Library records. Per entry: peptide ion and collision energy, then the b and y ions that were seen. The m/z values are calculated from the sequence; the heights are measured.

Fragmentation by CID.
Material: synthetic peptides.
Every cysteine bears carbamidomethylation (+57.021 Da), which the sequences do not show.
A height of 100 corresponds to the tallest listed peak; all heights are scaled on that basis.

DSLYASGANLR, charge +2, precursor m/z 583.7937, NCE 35
175.12(3) = y1|203.07(2) = b2|288.20(7) = y2
316.15(22) = b3|402.25(18) = y3|426.22(3) = y8++
473.28(15) = y4|479.21(40) = b4|482.76(23) = y9++
526.28(1) = y10++|530.30(54) = y5|550.25(48) = b5
617.34(88) = y6|637.28(24) = b6|688.37(100) = y7
694.30(6) = b7|765.34(12) = b8|851.44(65) = y8
879.38(4) = b9|964.52(3) = y9|992.47(6) = b10

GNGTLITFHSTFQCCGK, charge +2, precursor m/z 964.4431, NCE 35
330.14(1) = b4|364.16(4) = y3|443.22(1) = b5
471.25(1) = b9++|494.20(1) = y8++|514.76(1) = b10++
524.20(13) = y4|556.31(2) = b6|562.73(3) = y9++
565.29(1) = b11++|636.27(1) = y10++|652.25(8) = y5
657.36(2) = b7|686.79(4) = y11++|702.85(1) = b13++
743.33(11) = y12++|782.86(1) = b14++|799.32(16) = y6
799.88(12) = y13++|804.43(2) = b8|850.40(4) = y14++
862.88(1) = b15++|878.91(18) = y15++|891.39(2) = b16++
900.37(21) = y7|935.93(2) = y16++|941.48(25) = b9
987.40(54) = y8|1028.52(10) = b10|1124.46(76) = y9
1129.56(6) = b11|1271.53(49) = y10|1276.63(13) = b12
1372.58(100) = y11|1404.69(20) = b13|1485.66(27) = y12
1564.72(8) = b14|1598.75(6) = y13|1699.79(1) = y14
1724.75(4) = b15|1756.81(1) = y15|1781.77(2) = b16

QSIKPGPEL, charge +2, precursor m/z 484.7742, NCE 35
216.10(3) = b2|229.14(1) = b4++|261.14(1) = y2
306.18(1) = b6++|320.69(1) = y6++|329.18(3) = b3
358.20(2) = y3|377.23(2) = y7++|415.22(1) = y4
419.23(10) = b8++|420.74(1) = y8++|457.28(3) = b4
512.27(100) = y5|554.33(1) = b5|611.35(1) = b6
640.37(29) = y6|708.40(1) = b7|753.45(7) = y7
837.45(1) = b8|840.48(2) = y8

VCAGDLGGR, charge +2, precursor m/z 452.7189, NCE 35
175.12(1) = y1|232.14(6) = y2|259.14(1) = y5++
260.11(35) = b2|289.16(6) = y3|323.17(1) = y7++
331.14(11) = b3|388.16(1) = b4|402.25(10) = y4
403.18(30) = y8++|503.19(6) = b5|517.27(3) = y5
574.29(28) = y6|616.28(3) = b6|645.33(100) = y7
673.30(1) = b7|730.32(1) = b8|805.36(4) = y8

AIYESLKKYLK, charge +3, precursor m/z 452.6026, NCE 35
147.11(1) = y1|185.13(100) = b2|212.13(1) = y3++
260.20(1) = y2|276.18(1) = y4++|340.23(1) = y5++
348.19(3) = b3|396.77(2) = y6++|403.23(1) = b7++
423.26(6) = y3|440.29(11) = y7++|467.27(1) = b8++
477.23(1) = b4|504.81(15) = y8++|548.81(1) = b9++
551.36(3) = y4|564.27(1) = b5|605.35(3) = b10++
642.88(24) = y10++|677.35(2) = b6|679.45(1) = y5
792.53(1) = y6|805.45(1) = b7|879.57(1) = y7
1008.61(1) = y8

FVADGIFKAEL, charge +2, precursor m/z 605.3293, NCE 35
247.14(31) = b2|261.14(3) = y2|304.18(1) = y5++
318.18(13) = b3|332.18(5) = y3|389.23(2) = y7++
433.21(20) = b4|439.74(2) = b8++|460.28(16) = y4
475.26(4) = b9++|482.26(3) = y9++|490.23(9) = b5
531.80(4) = y10++|539.78(100) = b10++|720.43(7) = y6
750.38(12) = b7|777.45(25) = y7|878.48(14) = b8
892.48(22) = y8|949.51(28) = b9|963.51(79) = y9
1062.58(2) = y10|1078.56(41) = b10

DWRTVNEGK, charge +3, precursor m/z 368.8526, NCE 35
147.11(3) = y1|167.09(1) = y3++|204.13(13) = y2
224.11(5) = y4++|229.61(3) = b3++|280.13(4) = b4++
302.11(19) = b2|324.17(2) = y6++|329.67(25) = b5++
333.18(14) = y3|386.69(4) = b6++|402.22(100) = y7++
447.22(89) = y4|451.21(13) = b7++|458.21(3) = b3
479.72(6) = b8++|495.26(25) = y8++|546.29(4) = y5
559.26(6) = b4|647.34(1) = y6|658.33(6) = b5
772.37(1) = b6|901.42(1) = b7

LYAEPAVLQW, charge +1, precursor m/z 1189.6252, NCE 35
333.16(1) = y2|348.19(1) = b3|446.24(2) = y3
477.23(3) = b4|545.31(4) = y4|574.29(1) = b5
616.35(1) = y5|645.32(8) = b6|713.40(86) = y6
744.39(57) = b7|842.44(10) = y7|857.48(63) = b8
913.48(9) = y8|985.54(100) = b9|1076.54(1) = y9

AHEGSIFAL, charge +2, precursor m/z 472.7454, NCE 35
132.10(1) = y1|198.09(1) = b4++|203.14(21) = y2
209.10(1) = b2|241.60(1) = b5++|298.15(1) = b6++
338.15(2) = b3|350.21(12) = y3|371.68(7) = b7++
395.17(1) = b4|407.20(100) = b8++|437.23(1) = y8++
482.20(2) = b5|550.32(1) = y5|595.28(16) = b6
607.34(1) = y6|736.39(1) = y7|742.35(47) = b7
813.39(71) = b8|873.45(1) = y8

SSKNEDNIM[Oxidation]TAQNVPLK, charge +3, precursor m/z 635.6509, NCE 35
209.11(2) = b4++|260.20(6) = y2|273.63(1) = b5++
303.17(5) = b3|331.14(2) = b6++|357.25(71) = y3
385.23(5) = y7++|388.16(3) = b7++|417.21(2) = b4
435.76(7) = y8++|444.71(10) = b8++|456.32(10) = y4
509.27(14) = y9++|518.22(17) = b9++|546.25(12) = b5
565.82(17) = y10++|568.75(12) = b10++|570.36(14) = y5
604.27(60) = b11++|661.28(7) = b6|668.30(8) = b12++
680.35(3) = y12++|698.42(32) = y6|725.32(6) = b13++
744.87(5) = y13++|769.46(14) = y7|774.85(100) = b14++
775.32(100) = b7|823.38(17) = b15++|865.94(2) = y15++
870.50(25) = y8|879.92(3) = b16++|888.41(14) = b8
909.46(1) = y16++|1017.54(14) = y9|1035.44(2) = b9
1130.62(1) = y10|1136.49(1) = b10

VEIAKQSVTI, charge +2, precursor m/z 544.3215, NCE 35
229.12(45) = b2|233.15(56) = y2|271.17(1) = b5++
332.22(4) = y3|335.20(1) = b6++|338.21(1) = y6++
342.20(18) = b3|378.72(1) = b7++|413.24(17) = b4
419.25(5) = y4|428.25(5) = b8++|430.27(30) = y8++
478.77(61) = b9++|494.79(5) = y9++|541.33(1) = b5
547.31(1) = y5|669.39(7) = b6|675.40(22) = y6
746.44(41) = y7|756.43(11) = b7|855.49(100) = b8
859.52(77) = y8|956.54(15) = b9|988.57(1) = y9